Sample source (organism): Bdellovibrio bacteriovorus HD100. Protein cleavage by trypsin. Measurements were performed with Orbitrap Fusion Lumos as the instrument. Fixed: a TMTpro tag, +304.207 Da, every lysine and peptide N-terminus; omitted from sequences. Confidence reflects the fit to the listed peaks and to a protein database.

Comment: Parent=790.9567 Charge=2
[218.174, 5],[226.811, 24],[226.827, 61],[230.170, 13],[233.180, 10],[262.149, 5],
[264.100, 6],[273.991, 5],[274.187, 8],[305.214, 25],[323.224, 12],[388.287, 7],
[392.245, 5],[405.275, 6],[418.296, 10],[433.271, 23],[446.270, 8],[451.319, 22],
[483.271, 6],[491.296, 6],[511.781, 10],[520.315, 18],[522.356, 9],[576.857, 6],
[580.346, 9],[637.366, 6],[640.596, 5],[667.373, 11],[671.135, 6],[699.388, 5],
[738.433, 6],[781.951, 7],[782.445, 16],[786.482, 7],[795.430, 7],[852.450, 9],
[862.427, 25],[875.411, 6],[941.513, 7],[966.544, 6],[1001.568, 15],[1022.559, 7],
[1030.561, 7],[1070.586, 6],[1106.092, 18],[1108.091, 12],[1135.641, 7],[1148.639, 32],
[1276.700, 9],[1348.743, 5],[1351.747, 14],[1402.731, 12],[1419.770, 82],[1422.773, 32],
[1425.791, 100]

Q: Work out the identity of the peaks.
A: {"y2 +SR": 262.15, "y4 +AL": 446.27, "y8": 786.48, "y11 +GGT": 1001.57, "y12 +F": 1148.64, "b1 +Q": 433.27, "b2 +F": 580.35, "b3 +G": 637.37, "b5 +GT": 795.43, "b6 +G": 852.45, "b8 +LG": 1022.56, "b9 +L": 1135.64, "a1": 405.28, "prec-H2O^2+": 781.95, "prec-NH3^2+": 782.45, "tag ion": 305.21}

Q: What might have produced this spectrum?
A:
* QFGGTGLGLALSR | secure, 99%

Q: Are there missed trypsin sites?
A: Zero.

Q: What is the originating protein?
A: histidine kinase (Bd1828, Q6MM20), residues 535 to 547.